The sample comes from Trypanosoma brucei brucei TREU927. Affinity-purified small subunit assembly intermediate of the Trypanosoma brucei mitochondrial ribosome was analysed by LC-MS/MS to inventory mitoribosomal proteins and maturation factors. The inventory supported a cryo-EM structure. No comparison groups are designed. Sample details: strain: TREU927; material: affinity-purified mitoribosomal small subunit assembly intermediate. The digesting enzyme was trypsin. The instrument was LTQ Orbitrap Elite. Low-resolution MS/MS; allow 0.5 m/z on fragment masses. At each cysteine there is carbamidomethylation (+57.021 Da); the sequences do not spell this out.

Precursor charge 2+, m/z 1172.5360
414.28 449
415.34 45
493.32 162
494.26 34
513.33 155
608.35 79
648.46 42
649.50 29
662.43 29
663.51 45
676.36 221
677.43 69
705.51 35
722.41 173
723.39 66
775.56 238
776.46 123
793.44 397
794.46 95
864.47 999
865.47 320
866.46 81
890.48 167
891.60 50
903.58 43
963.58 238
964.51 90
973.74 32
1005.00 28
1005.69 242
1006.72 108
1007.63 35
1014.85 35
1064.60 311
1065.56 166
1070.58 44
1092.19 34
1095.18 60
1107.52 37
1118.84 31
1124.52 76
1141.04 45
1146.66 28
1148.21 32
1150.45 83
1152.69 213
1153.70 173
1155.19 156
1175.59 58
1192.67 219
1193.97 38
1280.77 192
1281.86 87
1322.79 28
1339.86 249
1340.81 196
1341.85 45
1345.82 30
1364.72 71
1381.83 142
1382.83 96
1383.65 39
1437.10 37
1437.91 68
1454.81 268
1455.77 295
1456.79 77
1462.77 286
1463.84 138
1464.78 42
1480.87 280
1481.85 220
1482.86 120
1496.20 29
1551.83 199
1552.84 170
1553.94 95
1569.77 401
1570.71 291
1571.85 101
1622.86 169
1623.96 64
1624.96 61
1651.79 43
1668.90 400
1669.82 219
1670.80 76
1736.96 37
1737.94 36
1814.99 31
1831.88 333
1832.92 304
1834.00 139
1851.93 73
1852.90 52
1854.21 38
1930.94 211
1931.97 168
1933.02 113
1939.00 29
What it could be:
1) YHIVYVDDFQTVAANDSCAR | 99%
Elemental formula: C102H150N28O34S; Calculated mass: 2343.0590 Da; Precursor mass error: -0.7 ppm; Intensity explained: 82%; Bonds covered: 15 of 19; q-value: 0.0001; Precursor neutral mass: 2343.057 Da; Order not fixed by the main ion series: Y1-I3, C18-R20
Fragment assignments: b3 = 414.28, b3 isotope = 415.34, y4 = 493.32, y4 isotope = 494.26, b4 = 513.33, y5 = 608.35, a5 = 648.46, b5 = 676.36, b5 isotope = 677.43, y6 = 722.41, y6 isotope = 723.39, b6 = 775.56, y7 = 793.44, y7 isotope = 794.46, y8 = 864.47, y8 isotope = 865.47, b7 = 890.48, b7 isotope = 891.60, y9 = 963.58, y9 isotope = 964.51, b8 = 1005.69, b8 isotope = 1006.72, y10 = 1064.60, y10 isotope = 1065.56, b9 = 1152.69, b9 isotope = 1153.70, y11-NH3 = 1175.59, y11 = 1192.67, b10 = 1280.77, b10 isotope = 1281.86, y12-NH3 = 1322.79, y12 = 1339.86, y12 isotope = 1340.81, b11-NH3 = 1364.72, b11 = 1381.83, b11 isotope = 1382.83, y13 = 1454.81, y13 isotope = 1455.77, b12-H2O = 1462.77, b12 = 1480.87, b12 isotope = 1481.85, b13 = 1551.83, b13 isotope = 1552.84, y14 = 1569.77, y14 isotope = 1570.71, b14 = 1622.86, b14 isotope = 1623.96, y15-NH3 = 1651.79, y15 = 1668.90, y15 isotope = 1669.82, b15 = 1736.96, b15 isotope = 1737.94, y16 = 1831.88, y16 isotope = 1832.92, b16 = 1851.93, b16 isotope = 1852.90, y17 = 1930.94, y17 isotope = 1931.97, b17 = 1939.00